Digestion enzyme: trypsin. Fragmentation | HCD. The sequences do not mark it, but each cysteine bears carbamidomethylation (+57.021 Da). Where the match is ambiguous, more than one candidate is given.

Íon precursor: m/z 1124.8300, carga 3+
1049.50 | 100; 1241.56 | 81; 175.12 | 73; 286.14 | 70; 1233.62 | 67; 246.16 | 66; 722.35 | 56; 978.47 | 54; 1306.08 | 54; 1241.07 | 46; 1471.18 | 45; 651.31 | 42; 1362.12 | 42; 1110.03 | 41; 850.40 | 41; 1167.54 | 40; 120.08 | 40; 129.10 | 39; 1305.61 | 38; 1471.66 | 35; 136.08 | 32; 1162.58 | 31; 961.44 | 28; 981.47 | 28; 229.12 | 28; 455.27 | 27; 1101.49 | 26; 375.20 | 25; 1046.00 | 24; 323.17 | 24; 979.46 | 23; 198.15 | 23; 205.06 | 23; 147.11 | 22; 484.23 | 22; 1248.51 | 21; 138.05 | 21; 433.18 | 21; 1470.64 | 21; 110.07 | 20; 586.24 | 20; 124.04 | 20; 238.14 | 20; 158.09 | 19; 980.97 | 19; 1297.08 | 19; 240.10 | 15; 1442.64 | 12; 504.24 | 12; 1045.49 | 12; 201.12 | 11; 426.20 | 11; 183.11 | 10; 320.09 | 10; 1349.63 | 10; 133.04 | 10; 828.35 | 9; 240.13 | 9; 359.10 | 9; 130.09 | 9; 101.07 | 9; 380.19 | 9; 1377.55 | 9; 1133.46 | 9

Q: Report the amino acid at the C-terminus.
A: Arginine, symbol R.

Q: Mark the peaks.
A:
175.12 → y1 +R
246.16 → y2 +A
375.20 → y3 +E
504.24 → y4 +E
651.31 → y5 +F
722.35 → y6 +A
850.40 → y7 +Q
978.47 → y8 +Q
1049.50 → y9 +A
1162.58 → y10 +L
1233.62 → y11 +A
980.97 → y17++
1045.49 → y18++ +E
1110.03 → y19++ +E
1167.54 → y20++ +D
1241.07 → y21++ +F
1305.61 → y22++ +E
1362.12 → y23++ +L
1470.64 → y25++ +GC
229.12 → b2 +LD
286.14 → b3 +G
433.18 → b4 +M[Oxidation]
158.09 → y1-NH3
961.44 → y8-NH3
1101.49 → y19-NH3++
1297.08 → y22-NH3++
426.20 → b5-CH4SO
828.35 → b8-CH4SO
201.12 → a2
205.06 → internal-GM[Oxidation]
320.09 → internal-DGM[Oxidation]
101.07 → immonium Q
120.08 → immonium F
133.04 → immonium C(cam)
981.47 → y17++ iso1
1046.00 → y18++ iso1
1241.56 → y21++ iso1

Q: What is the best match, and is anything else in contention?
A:
#1 LDGM[Oxidation]GCLEFDEERAQQEDALAQQAFEEAR, 0.99

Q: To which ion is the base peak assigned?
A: It is y9 at m/z 1049.50: the last 9 residues (AQQAFEEAR), charge 1+.

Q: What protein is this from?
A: Core-binding factor subunit beta (CBFB, Q13951), residues 119 to 147.

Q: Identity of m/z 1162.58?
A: m/z 1162.58, ion y10, the last 10 residues (LAQQAFEEAR), charge 1+.